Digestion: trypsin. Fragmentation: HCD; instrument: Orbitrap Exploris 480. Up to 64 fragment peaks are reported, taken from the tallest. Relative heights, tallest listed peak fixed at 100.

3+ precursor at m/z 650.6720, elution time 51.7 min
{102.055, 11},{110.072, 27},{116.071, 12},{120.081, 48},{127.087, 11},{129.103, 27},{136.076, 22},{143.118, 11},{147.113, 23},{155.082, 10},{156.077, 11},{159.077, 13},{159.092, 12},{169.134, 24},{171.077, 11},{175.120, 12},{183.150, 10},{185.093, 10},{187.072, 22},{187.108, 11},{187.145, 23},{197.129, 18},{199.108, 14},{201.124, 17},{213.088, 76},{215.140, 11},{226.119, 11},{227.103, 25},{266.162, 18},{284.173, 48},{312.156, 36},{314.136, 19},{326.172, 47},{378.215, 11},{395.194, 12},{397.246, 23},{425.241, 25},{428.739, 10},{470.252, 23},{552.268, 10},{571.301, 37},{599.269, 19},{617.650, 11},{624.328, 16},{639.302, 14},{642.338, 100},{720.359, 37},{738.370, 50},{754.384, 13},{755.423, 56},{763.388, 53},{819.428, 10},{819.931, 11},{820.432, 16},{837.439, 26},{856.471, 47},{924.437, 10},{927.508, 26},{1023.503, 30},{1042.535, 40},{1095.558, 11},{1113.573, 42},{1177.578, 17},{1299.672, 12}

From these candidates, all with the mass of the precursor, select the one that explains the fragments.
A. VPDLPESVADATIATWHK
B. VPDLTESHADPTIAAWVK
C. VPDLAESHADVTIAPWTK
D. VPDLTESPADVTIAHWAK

A
b and y ions matched in the spectrum: 21 for A, 6 for B, 6 for C and 6 for D.

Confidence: highly likely
Lower-ranked matches: PVDLPESVADATIATWHK, less likely
Assignments, taking the likeliest candidate: y1 147.113, y2 284.173, y3 470.252, y4 571.301, y5 642.338, y6 755.423, y6 2+ 378.215, y7 856.471, y7 2+ 428.739, y8 927.508, y9 1042.535, y10 1113.573, y12 1299.672, y14 2+ 763.388, y15 2+ 819.931, y17 3+ 617.650, b2 197.129, b3 312.156, b4 425.241, b7 738.370, b8 837.439, b10 1023.503, y1-H2O 129.103, y2-H2O 266.162, y5-H2O 624.328, y10-H2O 1095.558, y14-H2O 2+ 754.384, b7-H2O 720.359, b8-H2O 819.428, b12-H2O 1177.578, a2 169.134, a4 397.246, AD-CO internal 159.077, PD-CO internal 185.093, AD internal 187.072, SV internal 187.108, TI-CO internal 187.145, PE-CO internal 199.108, PD internal 213.088, TI internal 215.140, PE internal 227.103, PES internal 314.136, PDL internal 326.172, PDLPE internal 552.268, PESVAD internal 599.269, PDLPES internal 639.302, E immonium 102.055, H immonium 110.072, W immonium 159.092, y15 2+ 13C 820.432